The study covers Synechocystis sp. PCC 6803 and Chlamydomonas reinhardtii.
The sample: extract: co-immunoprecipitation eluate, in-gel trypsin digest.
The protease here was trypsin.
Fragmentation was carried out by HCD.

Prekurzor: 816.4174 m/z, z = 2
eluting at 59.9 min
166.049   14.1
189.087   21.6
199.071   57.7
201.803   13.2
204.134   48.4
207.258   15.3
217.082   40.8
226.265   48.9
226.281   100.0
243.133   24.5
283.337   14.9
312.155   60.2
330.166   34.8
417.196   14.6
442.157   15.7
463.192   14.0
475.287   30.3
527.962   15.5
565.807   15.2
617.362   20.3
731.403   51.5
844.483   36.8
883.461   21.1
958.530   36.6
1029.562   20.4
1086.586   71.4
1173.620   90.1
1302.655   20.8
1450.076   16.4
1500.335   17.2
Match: ESLESGANINAATAVGK, almost certain
PTMs: none
Backbone bonds with an ion: 11 of 16
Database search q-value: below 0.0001
Order taken from the database: E1-S2, T13-V15, G16-K17
Marked peaks: 189.09 = a2 | 199.07 = b2-H2O | 204.13 = y2 | 217.08 = b2 | 243.13 = LE internal | 312.16 = b3-H2O | 330.17 = b3 | 417.20 = SLES internal | 475.29 = y5 | 617.36 = y7 | 731.40 = y8 | 844.48 = y9 | 958.53 = y10 | 1029.56 = y11 | 1086.59 = y12 | 1173.62 = y13 | 1302.66 = y14